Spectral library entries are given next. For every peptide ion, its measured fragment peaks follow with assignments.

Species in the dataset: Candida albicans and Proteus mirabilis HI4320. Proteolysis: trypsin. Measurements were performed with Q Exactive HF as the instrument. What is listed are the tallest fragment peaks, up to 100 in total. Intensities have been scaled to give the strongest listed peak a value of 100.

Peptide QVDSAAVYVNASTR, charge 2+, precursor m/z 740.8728
120.080 7
129.066 11
129.103 22
130.086 10
136.039 13
136.062 25
136.076 100 imm. Y
138.091 21
147.114 12
152.057 19
154.050 18
155.118 16
156.077 8
158.093 10 y(1)-NH3+
171.076 22
171.114 10 int. AV
175.072 10
175.119 59 y(1)+
182.129 59
183.113 80
200.104 9
200.139 69 a(2)+
210.124 23 b(2)-H2O+
211.108 33 b(2)-NH3+
223.156 12
228.134 13 b(2)+
229.129 14
235.078 34
235.120 21
235.145 9
249.159 27
251.149 16
252.109 37
288.778 8
292.130 13
299.133 14
304.163 27
310.150 8
312.050 10
315.202 49
322.179 8
325.149 20 b(3)-H2O+
326.137 17 b(3)-NH3+
345.141 14 int. DSAA
363.132 21
393.263 10
395.156 47
402.236 14
412.183 16 b(4)-H2O+
413.167 22 b(4)-NH3+
421.258 18
426.249 14
434.238 15 y(4)+
448.218 12 int. YVNA
456.207 9
466.195 34
483.222 11 b(5)-H2O+
484.210 16
514.227 26
520.331 16
529.282 11
531.259 12
547.283 15
548.278 23 y(5)+
549.289 16
554.260 10 b(6)-H2O+
555.247 20
633.407 14
638.775 11
641.369 17
647.346 30 y(6)+
676.334 12
775.393 15
810.407 78 y(7)+
813.416 10
838.448 9
890.424 11
909.479 49 y(8)+
980.515 67 y(9)+
1004.461 31
1006.445 11
1028.511 12
1051.551 16 y(10)+
1138.580 26 y(11)+
1253.611 55 y(12)+
Confidence: firm, 99%

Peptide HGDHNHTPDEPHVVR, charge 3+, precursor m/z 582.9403
120.081 23
122.009 6
122.071 9
129.103 13
136.076 59
136.927 5
140.353 5
141.101 11
156.077 40
157.133 12
158.092 8 y(1)-NH3+
166.061 12
167.092 13 a(2)+
175.119 43 y(1)+
185.092 8 int. PD-CO
193.109 7
194.103 6
195.087 29 b(2)+
207.087 8
207.124 16 int. PH-CO
209.139 8
213.086 22 int. PD
216.386 9
216.407 10
221.102 9
224.113 8 int. HN-CO
235.119 48 int. PH
248.114 15
249.097 17
252.108 18 int. HN
266.124 26
267.109 9
274.187 16 y(2)+
281.108 6 b(5)++
283.144 66
284.144 13
292.103 24 b(3)-H2O+
310.113 46 b(3)+
311.138 23
311.178 6
314.131 10
327.134 7
334.186 14 int. PHV
335.643 15
342.128 12 int. PDE
349.639 8 b(6)++
373.256 22 y(3)+
419.178 14 a(4)+
424.158 8 int. GDHN
439.182 6 int. PDEP
447.172 14 b(4)+
464.192 7
510.314 15 y(4)+
516.198 11
531.245 10
532.230 7
533.216 13
543.204 10 b(5)-H2O+
544.189 9 b(5)-NH3+
561.216 45 b(5)+
576.239 9 int. PDEPH
590.328 7
607.367 100 y(5)+
647.306 11
670.282 9 a(6)+
684.092 6
686.314 7
698.272 9 b(6)+
718.399 15 y(6)-H2O+
722.364 9
736.409 65 y(6)+
783.364 11
851.434 19 y(7)+
932.457 7
948.486 76 y(8)+
1049.537 8 y(9)+
Confidence: firm, 99%

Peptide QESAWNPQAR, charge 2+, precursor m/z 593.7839
120.081 37
129.066 8
129.103 45
130.066 5
130.087 25
132.081 7
136.076 11
147.113 62
155.081 12
158.093 9 y(1)-NH3+
159.092 45 imm. W
167.082 11
173.129 17
175.119 34 y(1)+
185.165 26
187.088 6
187.108 5
188.071 5
195.076 18
198.089 4
199.072 4
201.123 10
204.135 5
205.098 5
209.104 8
212.103 50
213.088 11
213.161 5
216.100 5
218.151 6
219.149 45
223.073 5
226.119 18
230.112 17 a(2)+
235.119 4
240.098 26 b(2)-H2O+
241.081 13 b(2)-NH3+
242.186 7
246.157 12 y(2)+
247.144 45
258.106 8 b(2)+
260.197 30
267.117 5
270.182 4
283.143 4
284.105 9
284.142 4
292.131 4
297.156 9 int. PQA
300.122 4
301.129 6
305.183 9
310.103 18
316.166 50
327.131 11 b(3)-H2O+
328.112 20 b(3)-NH3+
329.220 4
333.178 3
334.177 52
340.164 5 int. NPQ
343.166 6
345.147 6 b(3)+
347.229 84
353.146 10
357.189 3 y(3)-NH3+
374.217 4 y(3)+
376.192 4
380.161 4
381.138 8
398.166 9 b(4)-H2O+
399.157 4 b(4)-NH3+
401.259 5
403.181 4
411.240 5
416.218 4
419.266 4
426.273 5
429.249 8
437.220 6
446.298 10
454.241 25 y(4)-NH3+
471.268 100 y(4)+
531.328 4
561.293 4
568.285 11 y(5)-NH3+
575.362 3
584.780 4 precursor-H2O++
585.312 53 y(5)+
596.282 4
597.294 6
698.296 5 b(6)-H2O+
771.389 40 y(6)+
773.412 14
842.424 18 y(7)+
843.439 6
910.421 7
929.458 54 y(8)+
958.502 4
1058.514 6 y(9)+
1073.535 4
Confidence: firm, 99%

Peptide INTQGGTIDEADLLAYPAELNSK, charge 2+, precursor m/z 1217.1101
129.103 3 y(1)-H2O+
136.076 2 imm. Y
141.102 2 int. PA-CO
147.113 3 y(1)+
169.097 4 int. PA
183.113 2
198.088 4 int. NT-H2O
200.140 2 a(2)+
211.108 3 b(2)-NH3+
212.103 3 int. TQ-H2O
216.098 6 int. NT
216.134 2 y(2)-H2O+
228.134 17 b(2)+
230.114 6 int. TQ
234.145 7 y(2)+
283.177 3
287.135 2 int. TQG
298.140 17 int. PAE
299.140 3
309.120 2
311.171 9 b(3)-H2O+
316.113 3 int. DEA
326.145 5 int. NTQ-H2O
327.129 5
328.198 4
329.181 9 b(3)+
330.180 3 y(3)-H2O+
331.161 4 y(3)-NH3+
332.160 2 int. AYP
344.157 5 int. NTQ
346.210 3
348.188 21 y(3)+
383.230 3
394.208 3
401.175 2
411.227 10 int. PAEL
413.240 3 int. ADLL
422.204 5
426.194 2
427.192 3
431.141 2 int. DEAD
439.230 4 b(4)-H2O+
440.215 4 b(4)-NH3+
457.241 2 b(4)+
461.204 3 int. YPAE
461.272 20 y(4)+
497.247 2
508.245 4
523.245 2
524.214 2
525.268 7 int. PAELN
537.237 2
540.278 2
541.234 3
544.220 3
546.301 2
554.260 3 b(6)-NH3+
555.238 3
572.307 3 y(5)-H2O+
574.288 2
590.315 11 y(5)+
594.288 2
595.266 3
612.299 6 int. PAELNS
613.315 3
619.287 2
620.265 2
630.308 2
636.314 3
637.296 6
638.286 2
639.302 2
645.337 2
654.323 5 b(7)-H2O+
655.308 5 b(7)-NH3+
657.307 4
661.352 5 y(6)+
672.338 2 b(7)+
684.282 2
688.333 2
722.388 2
723.390 3
728.349 4
740.398 8 y(7)-H2O+
741.390 12
750.382 3
758.405 100 y(7)+
768.403 2
854.396 2
891.416 2
903.457 2 y(8)-H2O+
904.445 3 y(8)-NH3+
921.469 28 y(8)+
992.505 15 y(9)+
1105.590 7 y(10)+
1333.701 3 y(12)+
1404.746 2 y(13)+
1405.734 2
1648.816 3 y(15)+
1649.796 2
Confidence: firm, 99%